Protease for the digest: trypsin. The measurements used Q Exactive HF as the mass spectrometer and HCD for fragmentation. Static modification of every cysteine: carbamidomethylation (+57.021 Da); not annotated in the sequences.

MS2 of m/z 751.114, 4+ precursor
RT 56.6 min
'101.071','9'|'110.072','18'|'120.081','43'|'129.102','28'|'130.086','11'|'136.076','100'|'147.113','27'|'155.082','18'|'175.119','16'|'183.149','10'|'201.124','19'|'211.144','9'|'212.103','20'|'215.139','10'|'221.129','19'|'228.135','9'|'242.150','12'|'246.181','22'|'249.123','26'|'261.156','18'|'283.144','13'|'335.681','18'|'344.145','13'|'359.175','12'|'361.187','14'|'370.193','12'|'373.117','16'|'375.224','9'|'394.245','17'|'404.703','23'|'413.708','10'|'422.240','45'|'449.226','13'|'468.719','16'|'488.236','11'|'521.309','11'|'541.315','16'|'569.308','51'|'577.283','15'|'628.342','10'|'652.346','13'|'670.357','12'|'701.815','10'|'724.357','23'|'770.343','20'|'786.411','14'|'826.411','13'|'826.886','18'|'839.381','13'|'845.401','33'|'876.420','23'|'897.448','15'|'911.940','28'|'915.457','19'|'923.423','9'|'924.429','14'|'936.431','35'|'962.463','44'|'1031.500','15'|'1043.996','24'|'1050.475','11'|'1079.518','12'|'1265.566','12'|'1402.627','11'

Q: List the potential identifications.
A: PGGPLFTSSAYTAVLHHSQNPDFSDEVK
Match confidence: 0.99

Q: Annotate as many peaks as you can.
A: 147.113 is y1+ +K, 246.181 is y2+ +V, 375.224 is y3+ +E, 577.283 is y5+ +SD, 724.357 is y6+ +F, 839.381 is y7+ +D, 936.431 is y8+ +P, 468.719 is y8++, 1050.475 is y9+ +N, 1265.566 is y11+ +SQ, 1402.627 is y12+ +H, 701.815 is y12++, 770.343 is y13++ +H, 826.886 is y14++ +L, 876.420 is y15++ +V, 911.940 is y16++ +A, 962.463 is y17++ +T, 1043.996 is y18++ +Y, 1079.518 is y19++ +A, 155.082 is b2+ +PG, 212.103 is b3+ +G, 422.240 is b5+ +PL, 569.308 is b6+ +F, 670.357 is b7+ +T, 915.457 is b10+ +SSA, 129.102 is y1-H2O+, 130.086 is y1-NH3+, 652.346 is b7-H2O+, 826.411 is b9-H2O+, 897.448 is b10-H2O+, 394.245 is a5+, 541.315 is a6+, 183.149 is int. PL-CO, 211.144 is int. PL, 221.129 is int. FT-CO, 249.123 is int. FT, 344.145 is int. DEV, 101.071 is Imm-Q, 110.072 is Imm-H, 120.081 is Imm-F, 136.076 is Imm-Y

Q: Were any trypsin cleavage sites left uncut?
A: Zero.

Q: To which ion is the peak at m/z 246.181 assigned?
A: m/z 246.181 corresponds to y2+, i.e. the last 2 residues (VK), charge 1+.